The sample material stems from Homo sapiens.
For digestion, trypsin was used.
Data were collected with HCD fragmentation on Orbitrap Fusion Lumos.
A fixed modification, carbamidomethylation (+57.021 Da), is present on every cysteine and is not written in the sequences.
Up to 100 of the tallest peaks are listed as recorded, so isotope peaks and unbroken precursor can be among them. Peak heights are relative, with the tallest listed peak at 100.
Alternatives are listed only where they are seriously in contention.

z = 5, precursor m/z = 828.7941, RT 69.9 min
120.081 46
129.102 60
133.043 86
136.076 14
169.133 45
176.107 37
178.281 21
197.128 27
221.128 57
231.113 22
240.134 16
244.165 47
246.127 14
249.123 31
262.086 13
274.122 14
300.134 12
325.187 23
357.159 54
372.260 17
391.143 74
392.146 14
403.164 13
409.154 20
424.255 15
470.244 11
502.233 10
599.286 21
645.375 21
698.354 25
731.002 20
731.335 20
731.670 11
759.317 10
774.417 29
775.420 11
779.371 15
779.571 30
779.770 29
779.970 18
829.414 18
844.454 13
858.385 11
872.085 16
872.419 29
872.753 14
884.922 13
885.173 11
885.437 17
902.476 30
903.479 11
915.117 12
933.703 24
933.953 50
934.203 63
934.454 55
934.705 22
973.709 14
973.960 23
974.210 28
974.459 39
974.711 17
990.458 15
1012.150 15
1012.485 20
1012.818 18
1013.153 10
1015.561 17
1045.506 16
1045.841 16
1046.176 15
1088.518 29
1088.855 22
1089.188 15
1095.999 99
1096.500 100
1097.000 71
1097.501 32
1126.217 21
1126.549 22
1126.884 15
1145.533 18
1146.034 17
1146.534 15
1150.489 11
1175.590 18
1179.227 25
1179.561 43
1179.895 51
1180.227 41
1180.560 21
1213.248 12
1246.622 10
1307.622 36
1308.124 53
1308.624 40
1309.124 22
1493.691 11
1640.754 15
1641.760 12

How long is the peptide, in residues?
Its length is 34 residues.

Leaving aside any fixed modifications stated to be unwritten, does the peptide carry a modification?
No reportable modification.

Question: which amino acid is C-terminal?
Lysine, written K.

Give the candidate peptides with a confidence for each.
FTCPVCLEVYEKPVQVPCGHVFCSACLQECLKPK (0.99)

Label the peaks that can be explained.
244.17 y_2
372.26 y_3
645.38 y_5
774.42 y_6
902.48 y_7
1015.56 y_8
1175.59 y_9
1246.62 y_10
1493.69 y_12
1640.75 y_13
1096.00 y_18 2+
731.00 y_18 3+
1145.53 y_19 2+
1307.62 y_22 2+
872.09 y_22 3+
1012.15 y_25 3+
1179.23 y_29 3+
249.12 b_2
409.15 b_3
129.10 y_1-H2O
231.11 b_2-H2O
391.14 b_3-H2O
221.13 a_2
325.19 internal-PVQ
357.16 internal-CPV
403.16 internal-CLE
424.26 internal-PVQV
470.24 internal-PVCL
502.23 internal-VCLE
599.29 internal-PVCLE
698.35 internal-PVCLEV
120.08 imm(F)
133.04 imm(C(cam))
136.08 imm(Y)
392.15 b_3-H2O M+1
731.34 y_18 3+ M+1
731.67 y_18 3+ M+2
775.42 y_6 M+1
872.42 y_22 3+ M+1
872.75 y_22 3+ M+2
903.48 y_7 M+1
1012.49 y_25 3+ M+1
1012.82 y_25 3+ M+2
1013.15 y_25 3+ M+3
1096.50 y_18 2+ M+1
1097.00 y_18 2+ M+2
1097.50 y_18 2+ M+3
1146.03 y_19 2+ M+1
1146.53 y_19 2+ M+2
1179.56 y_29 3+ M+1
1179.90 y_29 3+ M+2
1180.23 y_29 3+ M+3
1308.12 y_22 2+ M+1
1308.62 y_22 2+ M+2
1309.12 y_22 2+ M+3
1641.76 y_13 M+1

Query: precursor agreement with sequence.
m/z (calc) = 828.7927; error = +1.7 ppm.

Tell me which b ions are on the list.
b2 and b3.